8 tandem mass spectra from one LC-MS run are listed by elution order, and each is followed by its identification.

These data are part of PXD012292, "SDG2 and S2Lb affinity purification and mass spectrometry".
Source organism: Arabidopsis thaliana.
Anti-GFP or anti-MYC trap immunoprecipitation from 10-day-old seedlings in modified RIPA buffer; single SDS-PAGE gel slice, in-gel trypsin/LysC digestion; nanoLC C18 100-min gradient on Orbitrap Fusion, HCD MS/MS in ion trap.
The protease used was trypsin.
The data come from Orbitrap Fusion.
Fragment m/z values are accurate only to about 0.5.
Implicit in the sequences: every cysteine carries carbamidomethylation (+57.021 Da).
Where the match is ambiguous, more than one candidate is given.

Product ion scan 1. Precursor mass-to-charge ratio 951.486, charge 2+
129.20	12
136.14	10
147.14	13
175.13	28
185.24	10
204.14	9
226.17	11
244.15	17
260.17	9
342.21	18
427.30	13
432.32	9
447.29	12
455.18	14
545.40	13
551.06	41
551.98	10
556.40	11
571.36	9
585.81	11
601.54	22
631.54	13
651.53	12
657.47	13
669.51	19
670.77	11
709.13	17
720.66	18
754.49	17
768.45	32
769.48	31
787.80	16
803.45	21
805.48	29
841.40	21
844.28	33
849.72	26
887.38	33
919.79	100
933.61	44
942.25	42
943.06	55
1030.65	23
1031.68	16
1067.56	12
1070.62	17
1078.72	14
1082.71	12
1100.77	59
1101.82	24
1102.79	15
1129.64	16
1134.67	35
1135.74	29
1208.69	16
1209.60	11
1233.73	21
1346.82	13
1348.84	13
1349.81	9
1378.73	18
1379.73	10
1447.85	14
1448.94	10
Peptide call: M(ox)GHITLVGQSM(ox)GILEQR
Probability correct: 99%
Labelled peaks: 175.13 = y1 | 342.21 = b3 | 427.30 = a4 | 432.32 = y3 | 455.18 = b4 | 545.40 = y4 | 556.40 = b5 | 669.51 = b6 | 768.45 = b7 | 849.72 = y15++ | 942.25 = precursor-H2O++ | 1134.67 = y10 | 1135.74 = y10 13C | 1233.73 = y11 | 1346.82 = y12 | 1447.85 = y13 | 1448.94 = y13 13C

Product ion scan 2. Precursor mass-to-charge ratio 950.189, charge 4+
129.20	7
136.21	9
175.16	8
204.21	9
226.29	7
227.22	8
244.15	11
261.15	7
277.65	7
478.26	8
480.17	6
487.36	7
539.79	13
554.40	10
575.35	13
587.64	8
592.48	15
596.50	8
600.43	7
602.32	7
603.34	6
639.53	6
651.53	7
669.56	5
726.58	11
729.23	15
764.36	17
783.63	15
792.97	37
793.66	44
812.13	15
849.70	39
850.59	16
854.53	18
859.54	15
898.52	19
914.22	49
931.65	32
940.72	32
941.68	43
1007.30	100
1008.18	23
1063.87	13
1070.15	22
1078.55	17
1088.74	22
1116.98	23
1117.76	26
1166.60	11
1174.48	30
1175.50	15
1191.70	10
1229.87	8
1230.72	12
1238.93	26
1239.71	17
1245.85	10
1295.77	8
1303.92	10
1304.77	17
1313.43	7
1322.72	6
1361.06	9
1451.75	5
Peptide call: DKYANPEIM(ox)IMENGYGEELGASDSVAVGTADHNRK
Probability correct: 95%
Labelled peaks: 129.20 = y1-H2O | 136.21 = immonium Y | 204.21 = b3++ | 226.29 = b2-H2O | 227.22 = b2-NH3 | 244.15 = b2 | 277.65 = y4++ | 478.26 = b4 | 539.79 = b9++ | 554.40 = y4 | 575.35 = b5-NH3 | 592.48 = b5 | 596.50 = b10++ | 651.53 = y5-H2O | 669.56 = y5 | 726.58 = b12++ | 729.23 = y14++ | 783.63 = b13++ | 792.97 = y16++ | 812.13 = b14++ | 849.70 = y17++ | 898.52 = y8 | 914.22 = y18++ | 931.65 = b8 | 1007.30 = y20++ | 1078.55 = b9 | 1088.74 = y21++ | 1116.98 = y22++ | 1174.48 = y23++ | 1191.70 = b10 | 1229.87 = y24-H2O++ | 1238.93 = y24++ | 1322.72 = b11 | 1361.06 = y26++ | 1451.75 = b12

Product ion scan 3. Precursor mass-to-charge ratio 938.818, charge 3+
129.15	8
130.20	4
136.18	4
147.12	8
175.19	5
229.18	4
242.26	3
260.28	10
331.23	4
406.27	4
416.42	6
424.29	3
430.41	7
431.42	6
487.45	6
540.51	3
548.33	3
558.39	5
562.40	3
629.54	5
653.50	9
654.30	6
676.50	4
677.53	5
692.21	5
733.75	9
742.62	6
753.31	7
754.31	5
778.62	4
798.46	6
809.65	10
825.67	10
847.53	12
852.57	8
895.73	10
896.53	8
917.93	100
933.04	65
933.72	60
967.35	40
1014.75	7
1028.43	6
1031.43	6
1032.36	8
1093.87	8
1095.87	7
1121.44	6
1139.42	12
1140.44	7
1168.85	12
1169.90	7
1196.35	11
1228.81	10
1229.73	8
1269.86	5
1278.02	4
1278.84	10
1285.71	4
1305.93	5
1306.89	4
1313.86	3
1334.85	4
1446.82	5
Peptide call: EFM(ox)NSEKPVASICHGQQILAAAGVLK
Probability correct: 99%
Labelled peaks: 129.15 = y1-H2O | 147.12 = y1 | 242.26 = y2-H2O | 260.28 = y2 | 406.27 = b3-H2O | 416.42 = y4 | 424.29 = b3 | 487.45 = y5 | 558.39 = y6 | 629.54 = y7 | 653.50 = y13++ | 733.75 = y14++ | 742.62 = y8 | 933.04 = precursor-H2O+++ | 967.35 = y19++ | 1031.43 = y20++ | 1093.87 = b19++ | 1095.87 = y21++ | 1139.42 = y22++ | 1168.85 = y12 | 1169.90 = y12 13C | 1196.35 = y23++ | 1228.81 = b23++ | 1305.93 = y13 | 1306.89 = y13 13C

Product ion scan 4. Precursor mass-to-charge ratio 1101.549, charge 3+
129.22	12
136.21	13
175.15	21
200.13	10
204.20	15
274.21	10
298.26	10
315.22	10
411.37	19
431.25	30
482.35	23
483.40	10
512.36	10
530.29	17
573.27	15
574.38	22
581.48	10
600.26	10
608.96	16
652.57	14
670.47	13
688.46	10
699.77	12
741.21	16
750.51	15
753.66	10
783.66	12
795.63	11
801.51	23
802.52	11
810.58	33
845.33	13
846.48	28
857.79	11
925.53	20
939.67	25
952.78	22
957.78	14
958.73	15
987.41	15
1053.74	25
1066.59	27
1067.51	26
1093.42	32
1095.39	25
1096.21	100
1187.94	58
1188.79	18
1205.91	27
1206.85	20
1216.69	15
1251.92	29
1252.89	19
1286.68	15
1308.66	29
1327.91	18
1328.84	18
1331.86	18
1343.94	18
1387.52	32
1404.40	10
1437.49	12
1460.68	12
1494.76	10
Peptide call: DTVDVSALKPCVLTLTEEDYNEGTAVAHVR
Probability correct: 99%
Labelled peaks: 136.21 = immonium Y | 175.15 = y1 | 274.21 = y2 | 298.26 = b3-H2O | 411.37 = y3 | 431.25 = b4 | 482.35 = y4 | 483.40 = y4 13C | 512.36 = b5-H2O | 530.29 = b5 | 581.48 = y5 | 608.96 = y11++ | 652.57 = y6 | 670.47 = b7-H2O | 688.46 = b7 | 750.51 = b14++ | 753.66 = y7 | 795.63 = y14++ | 801.51 = b8 | 802.52 = b8 13C | 810.58 = y8 | 857.79 = b16++ | 925.53 = y25+++ | 939.67 = y9 | 1053.74 = y10 | 1187.94 = y21++ | 1216.69 = y11 | 1251.92 = y22++ | 1308.66 = y23++ | 1331.86 = y12 | 1343.94 = y24++ | 1387.52 = y25++ | 1460.68 = y13

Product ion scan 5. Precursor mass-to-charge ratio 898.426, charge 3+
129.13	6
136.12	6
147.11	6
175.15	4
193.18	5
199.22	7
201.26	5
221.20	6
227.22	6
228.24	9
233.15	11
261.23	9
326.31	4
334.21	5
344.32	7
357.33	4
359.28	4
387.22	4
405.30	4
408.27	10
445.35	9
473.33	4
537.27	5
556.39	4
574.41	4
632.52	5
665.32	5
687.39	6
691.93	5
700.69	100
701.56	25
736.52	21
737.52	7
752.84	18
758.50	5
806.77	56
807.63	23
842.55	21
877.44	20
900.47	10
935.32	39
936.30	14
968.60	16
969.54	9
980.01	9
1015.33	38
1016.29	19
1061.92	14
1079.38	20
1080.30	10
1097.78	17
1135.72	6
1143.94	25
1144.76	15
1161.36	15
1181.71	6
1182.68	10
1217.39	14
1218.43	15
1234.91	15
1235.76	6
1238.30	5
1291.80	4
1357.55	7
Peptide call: M(ox)LM(ox)EQCWAPDPFVRPAFPEIAR
Probability correct: 90%
Labelled peaks: 175.15 = y1 | 228.24 = y2-H2O | 233.15 = a2 | 261.23 = b2 | 359.28 = y3 | 408.27 = b3 | 537.27 = b4 | 665.32 = b5 | 687.39 = b11-H2O++ | 700.69 = y12++ | 806.77 = y14++ | 900.47 = y8 | 935.32 = y16++ | 1015.33 = y17++ | 1079.38 = y18++ | 1143.94 = y19++ | 1161.36 = b9-H2O | 1217.39 = y20++

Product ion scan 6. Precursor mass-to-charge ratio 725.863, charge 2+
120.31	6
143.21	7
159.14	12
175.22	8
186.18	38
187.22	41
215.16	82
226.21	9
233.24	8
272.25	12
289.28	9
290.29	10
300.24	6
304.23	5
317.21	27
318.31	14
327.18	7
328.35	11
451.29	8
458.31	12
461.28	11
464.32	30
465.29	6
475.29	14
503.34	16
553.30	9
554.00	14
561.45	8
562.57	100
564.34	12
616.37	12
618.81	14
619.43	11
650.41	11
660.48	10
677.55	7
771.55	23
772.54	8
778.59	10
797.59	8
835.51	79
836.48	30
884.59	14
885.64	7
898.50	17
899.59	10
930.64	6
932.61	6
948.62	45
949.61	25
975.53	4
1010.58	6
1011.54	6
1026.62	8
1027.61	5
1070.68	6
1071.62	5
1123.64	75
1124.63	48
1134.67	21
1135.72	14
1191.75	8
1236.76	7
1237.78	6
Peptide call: ANMWLGTLLM(ox)ER
Probability correct: 99%
Labelled peaks: 159.14 = immonium W | 175.22 = y1 | 186.18 = b2 | 289.28 = a3 | 300.24 = b3-NH3 | 304.23 = y2 | 317.21 = b3 | 451.29 = y3 | 475.29 = a4 | 503.34 = b4 | 564.34 = y4 | 616.37 = b5 | 660.48 = y5-NH3 | 677.55 = y5 | 778.59 = y6 | 835.51 = y7 | 836.48 = y7 13C | 930.64 = y8-H2O | 948.62 = y8 | 949.61 = y8 13C | 1134.67 = y9 | 1135.72 = y9 13C

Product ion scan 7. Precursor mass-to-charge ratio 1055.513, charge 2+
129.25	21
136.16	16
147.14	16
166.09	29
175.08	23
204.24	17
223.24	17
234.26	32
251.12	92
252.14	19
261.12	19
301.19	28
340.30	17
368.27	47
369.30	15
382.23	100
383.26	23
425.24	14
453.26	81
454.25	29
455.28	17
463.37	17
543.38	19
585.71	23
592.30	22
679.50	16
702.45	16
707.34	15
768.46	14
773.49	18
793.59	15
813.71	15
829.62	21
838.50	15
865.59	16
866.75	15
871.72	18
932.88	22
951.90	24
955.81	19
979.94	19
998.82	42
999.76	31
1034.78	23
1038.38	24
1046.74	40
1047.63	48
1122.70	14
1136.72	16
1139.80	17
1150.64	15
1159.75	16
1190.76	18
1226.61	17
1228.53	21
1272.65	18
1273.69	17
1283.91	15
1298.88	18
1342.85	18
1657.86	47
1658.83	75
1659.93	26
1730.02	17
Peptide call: IHMAPFADEFLFVEMANK
Probability correct: 99%
Labelled peaks: 147.14 = y1 | 223.24 = a2 | 251.12 = b2 | 261.12 = y2 | 382.23 = b3 | 383.26 = b3 13C | 425.24 = a4 | 453.26 = b4 | 454.25 = b4 13C | 463.37 = y4 | 592.30 = y5 | 679.50 = b6-H2O | 707.34 = y12++ | 768.46 = b7 | 829.62 = y14++ | 838.50 = y7 | 998.82 = y17++ | 1046.74 = precursor-H2O++ | 1272.65 = b11 | 1273.69 = b11 13C | 1657.86 = y14

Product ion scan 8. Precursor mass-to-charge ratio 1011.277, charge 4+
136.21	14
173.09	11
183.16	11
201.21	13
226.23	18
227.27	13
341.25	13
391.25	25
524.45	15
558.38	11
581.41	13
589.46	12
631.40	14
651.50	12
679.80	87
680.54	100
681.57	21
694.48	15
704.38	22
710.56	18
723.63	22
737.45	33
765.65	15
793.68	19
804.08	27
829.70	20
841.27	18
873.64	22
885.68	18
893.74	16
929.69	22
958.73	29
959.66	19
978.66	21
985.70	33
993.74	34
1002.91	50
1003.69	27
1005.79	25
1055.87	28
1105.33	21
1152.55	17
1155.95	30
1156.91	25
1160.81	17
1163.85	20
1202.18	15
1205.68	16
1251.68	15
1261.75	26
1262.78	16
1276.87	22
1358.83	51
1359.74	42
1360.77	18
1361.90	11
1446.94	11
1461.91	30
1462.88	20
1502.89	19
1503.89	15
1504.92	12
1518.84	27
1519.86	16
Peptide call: ISPILLTTADFSHGANFAIADATVLGSPPETMTLSQQVK
Probability correct: 90%
Labelled peaks: 173.09 = a2 | 183.16 = b2-H2O | 201.21 = b2 | 524.45 = b5 | 589.46 = y5 | 631.40 = y11++ | 679.80 = y12++ | 723.63 = y13++ | 893.74 = b17++ | 985.70 = b19++ | 1261.75 = y11 or b25-H2O++ | 1358.83 = y12 | 1359.74 = y12 13C | 1502.89 = y14 | 1503.89 = y14 13C